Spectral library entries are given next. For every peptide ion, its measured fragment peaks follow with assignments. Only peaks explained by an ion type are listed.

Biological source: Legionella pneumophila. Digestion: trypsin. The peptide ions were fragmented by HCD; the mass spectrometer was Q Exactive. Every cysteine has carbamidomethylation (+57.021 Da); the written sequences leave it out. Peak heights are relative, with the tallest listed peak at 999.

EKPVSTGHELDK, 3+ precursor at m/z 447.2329
102.055	32	a(1)
110.072	67	Imm-H
129.102	999	y(1)-18
130.086	77	y(1)-17
147.113	105	y(1)
240.134	413	b(2)-18
262.140	47	y(2)
284.160	26	int(PVS)
321.166	26	y(5)^2+
361.520	34	y(10)^3+
375.223	41	y(3)
441.230	29	p-18^3+
443.717	51	y(8)^2+
493.251	35	y(9)^2+
504.266	44	y(4)
541.777	206	y(10)^2+
641.325	27	y(5)
698.347	58	y(6)
799.394	51	y(7)
868.416	21	y(8)-18
886.426	363	y(8)
985.494	84	y(9)
ID confidence: 99%

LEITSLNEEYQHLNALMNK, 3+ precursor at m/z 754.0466
102.055	70	Imm-E
110.072	40	Imm-H
129.102	193	y(1)-18
130.086	39	y(1)-17
136.076	89	Imm-Y
147.113	93	y(1)
173.128	76	int(SL-28)
186.087	39	int(NA)
201.123	71	int(SL)
215.139	783	a(2)
228.134	41	int(LN)
243.134	999	b(2)
244.093	60	int(NE)
244.129	55	y(2)-17
261.155	158	y(2)
356.217	85	b(3)
392.196	163	y(3)
505.280	72	y(4)
576.318	57	y(5)
690.360	100	y(6)
802.380	102	y(13)^2+
803.444	88	y(7)
858.922	74	y(14)^2+
902.438	158	y(15)^2+
940.503	130	y(8)
944.451	42	y(16)-17^2+
952.962	180	y(16)^2+
1009.505	87	y(17)^2+
1010.005	132	y(17)^2+ isotope
1068.564	51	y(9)
1231.626	80	y(10)
1360.668	46	y(11)
ID confidence: 99%

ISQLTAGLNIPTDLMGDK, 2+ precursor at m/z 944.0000
101.071	315	Imm-Q
129.102	68	y(1)-18
147.113	66	y(1)
187.144	153	int(LT-28)
197.128	69	int(LT-18)
201.123	105	b(2)
215.139	144	int(LT)
216.098	127	int(SQ)
228.134	64	int(LN)
230.113	70	int(TAG)
242.150	104	int(QL)
311.171	242	b(3)-18
319.161	125	y(3)
329.182	300	b(3)
343.197	66	int(QLT)
424.255	105	b(4)-18
442.266	82	b(4)
450.202	129	y(4)
525.303	93	b(5)-18
563.285	147	y(5)
596.340	71	b(6)-18
653.361	62	b(7)-18
858.402	72	y(8)-18
876.413	999	y(8)
989.496	179	y(9)
1103.540	268	y(10)
1216.625	106	y(11)
1273.645	386	y(12)
1344.683	240	y(13)
1445.730	208	y(14)
ID confidence: 99%

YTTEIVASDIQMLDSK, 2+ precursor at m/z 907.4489
101.071	142	Imm-Q
129.102	222	y(1)-18
136.076	537	Imm-Y
147.113	192	y(1)
171.113	116	int(VA)
185.165	155	int(IV-28)
201.123	346	int(DI-28)
213.087	115	int(TE-18)
213.160	142	int(IV)
229.118	169	int(DI)
231.097	309	int(TE)
234.145	216	y(2)
237.123	204	a(2)
247.108	192	b(2)-18
265.118	220	b(2)
332.145	120	y(3)-17
344.181	249	int(TEI)
348.155	301	b(3)-18
349.171	230	y(3)
445.229	130	y(4)-17
462.256	183	y(4)
477.198	312	b(4)-18
495.208	367	b(4)
580.297	180	a(5)
590.283	140	b(5)-18
593.296	269	y(5)
608.292	114	b(5)
721.355	179	y(6)
834.440	206	y(7)
949.466	200	y(8)
1036.498	611	y(9)
1107.535	999	y(10)
1206.603	999	y(11)
1319.688	280	y(12)
ID confidence: 99%

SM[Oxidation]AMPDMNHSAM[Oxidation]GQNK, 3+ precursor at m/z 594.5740
104.053	92	Imm-M
110.072	203	Imm-H
129.102	347	y(1)-18
130.086	97	y(1)-17
147.113	190	y(1)
171.076	383	b(2)-64
235.075	689	b(2)
242.113	150	b(3)-64
261.155	187	y(2)
288.101	73	b(3)-18
306.111	999	b(3)
344.127	72	int(MPD)
446.236	88	y(4)
458.170	71	int(PDMN)
567.245	102	y(10)^2+
624.759	73	y(11)^2+
641.286	501	y(12)-64^2+
664.280	97	y(12)-18^2+
664.309	78	y(6)
664.773	135	y(12)-17^2+
673.285	900	y(12)^2+
687.342	99	y(7)-64
706.807	69	y(13)-64^2+
738.806	108	y(13)^2+
751.340	210	y(7)
774.323	167	y(14)^2+
888.399	100	y(8)
1345.563	76	y(12)
ID confidence: 99%

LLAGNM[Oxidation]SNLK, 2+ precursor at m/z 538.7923
101.071	29	int(AG-28)
104.053	28	Imm-M
129.066	21	int(AG)
129.102	103	y(1)-18
130.086	55	y(1)-17
147.113	100	y(1)
157.134	131	int(LA-28)
185.128	79	int(LA)
199.180	999	a(2)
227.175	399	b(2)
243.109	20	int(AGN)
260.197	28	y(2)
298.212	23	b(3)
361.678	20	y(6)^2+
374.240	33	y(3)
390.144	30	int(AGNM[Oxidation])
390.189	21	y(7)^2+
425.708	52	y(8)^2+
461.271	73	y(4)
482.250	26	y(9)^2+
608.305	48	y(5)
685.329	22	b(7)-18
715.373	125	y(7)-64
722.350	61	y(6)
779.371	271	y(7)
786.410	430	y(8)-64
833.382	28	y(8)-17
850.409	718	y(8)
899.494	40	y(9)-64
963.492	65	y(9)
ID confidence: 99%